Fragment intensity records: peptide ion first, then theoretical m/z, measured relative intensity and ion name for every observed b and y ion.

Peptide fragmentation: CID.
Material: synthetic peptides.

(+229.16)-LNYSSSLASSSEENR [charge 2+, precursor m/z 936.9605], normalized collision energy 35
289.162,27 "y2" | 343.254,42 "b1" | 418.204,25 "y3" | 457.297,60 "b2"
540.252,1 "y10++" | 547.247,8 "y4" | 620.361,51 "b3" | 634.279,19 "y5"
707.393,48 "b4" | 708.815,11 "y13++" | 721.311,30 "y6" | 765.837,2 "y14++"
794.425,35 "b5" | 808.343,64 "y7" | 879.380,69 "y8" | 881.457,63 "b6"
992.464,33 "y9" | 994.541,74 "b7" | 1065.578,100 "b8" | 1079.496,44 "y10"
1152.610,43 "b9" | 1166.528,60 "y11" | 1239.642,14 "b10" | 1253.560,93 "y12"
1326.674,10 "b11" | 1416.624,46 "y13" | 1455.716,34 "b12" | 1530.667,91 "y14"
1584.759,44 "b13" | 1698.802,29 "b14"

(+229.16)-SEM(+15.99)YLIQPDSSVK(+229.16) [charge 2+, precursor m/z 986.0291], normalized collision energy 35
376.276,18 "y1" | 446.245,9 "b2" | 475.344,5 "y2" | 562.376,5 "y3"
649.408,73 "y4" | 756.344,9 "b4" | 764.435,9 "y5" | 861.488,100 "y6"
869.428,32 "b5" | 989.547,14 "y7" | 1102.631,27 "y8" | 1110.570,45 "b7"
1215.715,14 "y9" | 1322.650,23 "b9" | 1378.778,9 "y10"

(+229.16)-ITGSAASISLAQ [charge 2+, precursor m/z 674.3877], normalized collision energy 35
218.114,26 "y2" | 331.198,5 "y3" | 343.254,11 "b1" | 418.230,47 "y4"
444.302,11 "b2" | 531.314,16 "y5" | 588.355,5 "b4" | 618.346,21 "y6"
659.393,16 "b5" | 689.383,5 "y7" | 730.430,32 "b6" | 817.462,16 "b7"
930.546,90 "b8" | 1005.521,11 "y11" | 1017.578,26 "b9" | 1130.662,84 "b10"
1201.699,100 "b11"

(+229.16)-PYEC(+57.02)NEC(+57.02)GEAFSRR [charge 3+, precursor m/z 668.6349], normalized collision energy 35
283.164,2 "y4++" | 318.682,37 "y5++" | 327.223,1 "b1" | 331.220,2 "y2"
383.204,4 "y6++" | 411.714,9 "y7++" | 418.252,6 "y3" | 490.286,33 "b2"
491.730,70 "y8++" | 556.251,11 "y9++" | 565.320,7 "y4" | 613.273,9 "y10++"
619.329,100 "b3" | 636.358,40 "y5" | 693.288,55 "y11++" | 757.809,11 "y12++"
765.400,2 "y6" | 779.360,29 "b4" | 822.422,6 "y7" | 839.341,14 "y13++"
893.402,30 "b5" | 915.393,74 "b13++" | 982.452,5 "y8" | 1022.445,52 "b6"
1182.476,6 "b7" | 1239.497,3 "b8" | 1368.540,13 "b9" | 1439.577,2 "b10"
1586.645,1 "b11" | 1673.677,2 "b12"

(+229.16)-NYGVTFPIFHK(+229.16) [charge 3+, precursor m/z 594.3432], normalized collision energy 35
257.171,30 "y2++" | 330.705,54 "y3++" | 344.213,5 "b1" | 376.276,63 "y1"
387.247,3 "y4++" | 435.774,100 "y5++" | 507.276,4 "b2" | 509.308,11 "y6++"
513.335,84 "y2" | 564.298,9 "b3" | 637.877,5 "y9++" | 660.403,60 "y3"
663.366,14 "b4" | 703.377,29 "b10++" | 719.408,17 "y10++" | 764.414,30 "b5"
773.487,15 "y4" | 870.540,28 "y5" | 911.482,72 "b6" | 1121.619,20 "b8"
1268.688,12 "b9"

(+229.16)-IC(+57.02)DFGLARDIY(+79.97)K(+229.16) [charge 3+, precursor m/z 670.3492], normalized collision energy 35
343.254,4 "b1" | 376.276,6 "y1" | 424.212,1 "y4++" | 502.262,7 "y5++"
503.285,4 "b2" | 537.781,6 "y6++" | 581.816,20 "b8++" | 594.323,4 "y7++"
618.312,70 "b3" | 619.305,32 "y2" | 622.834,5 "y8++" | 639.329,44 "b9++"
696.368,100 "y9++" | 732.389,20 "y3" | 753.881,4 "y10++" | 765.380,2 "b4"
817.386,4 "b11++" | 822.402,8 "b5" | 833.897,9 "y11++" | 847.416,14 "y4"
935.486,8 "b6" | 1006.523,6 "b7"

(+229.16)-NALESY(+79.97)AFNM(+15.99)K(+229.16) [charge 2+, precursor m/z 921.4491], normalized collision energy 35
344.213,36 "b1" | 376.276,87 "y1" | 415.250,54 "b2" | 428.233,1 "y5++"
523.311,16 "y2" | 528.334,67 "b3" | 549.748,3 "y6++" | 593.264,12 "y7++"
637.354,24 "y3" | 657.377,100 "b4" | 714.328,35 "y9++" | 744.409,31 "b5"
749.846,22 "y10++" | 784.422,23 "y4" | 855.460,49 "y5" | 987.439,20 "b6"
1058.476,28 "b7" | 1098.489,14 "y6" | 1185.521,65 "y7" | 1205.544,27 "b8"
1314.564,17 "y8" | 1319.587,23 "b9" | 1427.648,26 "y9" | 1466.622,33 "b10"
1498.685,26 "y10"

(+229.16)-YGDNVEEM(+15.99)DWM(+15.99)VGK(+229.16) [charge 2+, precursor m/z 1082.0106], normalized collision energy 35
393.234,7 "b1" | 433.297,29 "y2" | 532.366,14 "y3" | 565.282,100 "b3"
679.401,21 "y4" | 778.393,14 "b5" | 865.480,79 "y5" | 907.436,29 "b6"
980.507,7 "y6" | 1036.479,29 "b7" | 1256.585,7 "y8" | 1298.541,79 "b9"
1385.628,7 "y9" | 1484.696,14 "y10" | 1598.739,29 "y11" | 1730.724,7 "b12"

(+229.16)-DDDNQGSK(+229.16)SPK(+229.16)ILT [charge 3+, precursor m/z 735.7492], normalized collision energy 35
345.197,8 "b1" | 460.224,22 "b2" | 575.251,56 "b3" | 622.921,8 "y7++"
659.836,22 "b8++" | 666.437,8 "y8++" | 689.294,17 "b4" | 694.948,25 "y9++"
703.492,31 "y4" | 758.977,3 "y10++" | 800.544,22 "y5" | 815.998,100 "y11++"
817.353,14 "b5" | 873.512,39 "y12++" | 874.374,7 "b6" | 887.576,15 "y6"
930.507,7 "b11++" | 931.025,20 "y13++" | 961.406,3 "b7" | 1388.888,2 "y9"

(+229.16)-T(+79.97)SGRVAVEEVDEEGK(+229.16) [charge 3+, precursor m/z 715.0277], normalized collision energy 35
346.195,1 "y4++" | 356.173,29 "b4++" | 376.276,25 "y1" | 405.707,27 "b5++"
411.184,12 "b1" | 433.297,100 "y2" | 441.226,30 "b6++" | 453.243,2 "y6++"
490.760,33 "b7++" | 498.216,6 "b2" | 517.764,3 "y7++" | 555.238,49 "b3"
562.340,43 "y3" | 582.285,3 "y8++" | 619.803,100 "b9++" | 631.819,20 "y9++"
667.338,21 "y10++" | 669.337,92 "b10++" | 691.382,94 "y4" | 726.850,91 "b11++"
791.372,50 "b12++" | 794.923,14 "y12++" | 806.409,92 "y5" | 810.407,10 "b5"
823.433,21 "y13++" | 855.893,76 "b13++" | 866.949,67 "y14++" | 881.444,4 "b6"
884.404,43 "b14++" | 905.478,27 "y6" | 980.513,5 "b7" | 1034.520,22 "y7"
1109.555,4 "b8" | 1163.563,13 "y8" | 1238.598,5 "b9" | 1262.631,7 "y9"
1333.668,5 "y10" | 1337.666,2 "b10" | 1432.737,7 "y11"

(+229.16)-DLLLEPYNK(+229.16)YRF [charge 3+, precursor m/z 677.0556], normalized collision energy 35
345.197,10 "b1" | 421.758,1 "y4++" | 458.281,10 "b2" | 478.779,2 "y5++"
485.251,2 "y3" | 560.311,1 "y6++" | 571.365,22 "b3" | 608.837,100 "y7++"
684.449,18 "b4" | 729.901,8 "y9++" | 772.958,5 "b9++" | 786.443,11 "y10++"
813.492,63 "b5" | 842.985,24 "y11++" | 854.490,4 "b10++" | 956.552,2 "y5"
1119.615,1 "y6" | 1216.668,5 "y7" | 1345.710,2 "y8"

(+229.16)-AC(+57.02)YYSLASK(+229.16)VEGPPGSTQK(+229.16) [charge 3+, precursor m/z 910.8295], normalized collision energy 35
301.207,5 "b1" | 375.221,2 "y5++" | 376.276,21 "y1" | 423.748,2 "y6++"
461.238,8 "b2" | 472.274,14 "y7++" | 500.785,4 "y8++" | 504.334,8 "y2"
565.306,1 "y9++" | 605.382,11 "y3" | 614.840,4 "y10++" | 624.301,10 "b3"
692.414,9 "y4" | 749.435,9 "y5" | 751.908,78 "b9++" | 787.365,36 "b4"
793.469,9 "y11++" | 801.442,61 "b10++" | 836.985,14 "y12++" | 846.488,35 "y6"
865.963,100 "b11++" | 872.504,15 "y13++" | 874.397,18 "b5" | 894.474,47 "b12++"
929.046,13 "y14++" | 943.000,14 "b13++" | 943.541,49 "y7" | 972.562,28 "y15++"
987.481,12 "b6" | 991.526,6 "b14++" | 1000.562,82 "y8" | 1054.094,19 "y16++"
1058.518,12 "b7" | 1063.553,9 "b16++" | 1114.077,5 "b17++" | 1129.605,40 "y9"
1135.625,16 "y17++" | 1145.550,5 "b8" | 1178.106,11 "b18++" | 1215.641,30 "y18++"
1228.673,20 "y10" | 1502.808,3 "b9" | 1585.931,2 "y11" | 1601.876,3 "b10"
1730.919,8 "b11" | 1787.940,5 "b12"

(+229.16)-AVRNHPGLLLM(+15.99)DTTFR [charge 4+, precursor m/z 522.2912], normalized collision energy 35
262.645,2 "y4++" | 322.187,3 "y2" | 358.884,6 "b8+++" | 393.676,15 "y6++"
396.579,27 "b9+++" | 404.243,11 "b5++" | 423.235,8 "y3" | 434.273,42 "b10+++"
450.218,14 "y7++" | 472.915,2 "y12+++" | 481.280,3 "b7++" | 483.285,100 "b11+++"
506.760,33 "y8++" | 537.822,15 "b8++" | 555.310,14 "b13+++" | 556.377,7 "b3"
588.992,4 "b14+++" | 594.364,68 "b9++" | 595.986,16 "y15+++" | 638.015,2 "b15+++"
639.310,27 "y5" | 640.339,14 "y11++" | 650.906,43 "b10++" | 724.424,5 "b11++"
781.937,2 "b12++" | 786.345,17 "y6" | 899.429,2 "y7"

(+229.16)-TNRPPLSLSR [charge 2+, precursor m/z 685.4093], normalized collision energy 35
262.151,1 "y2" | 331.218,5 "b1" | 375.235,4 "y3" | 385.232,1 "y7++"
445.261,10 "b2" | 454.779,2 "b6++" | 462.267,9 "y4" | 463.283,4 "y8++"
498.295,9 "b7++" | 520.304,5 "y9++" | 554.837,12 "b8++" | 575.351,2 "y5"
598.353,24 "b9++" | 601.362,38 "b3" | 672.404,4 "y6" | 769.457,100 "y7"
908.552,6 "b6" | 925.558,2 "y8" | 995.584,4 "b7" | 1039.601,1 "y9"
1108.668,6 "b8" | 1195.700,28 "b9"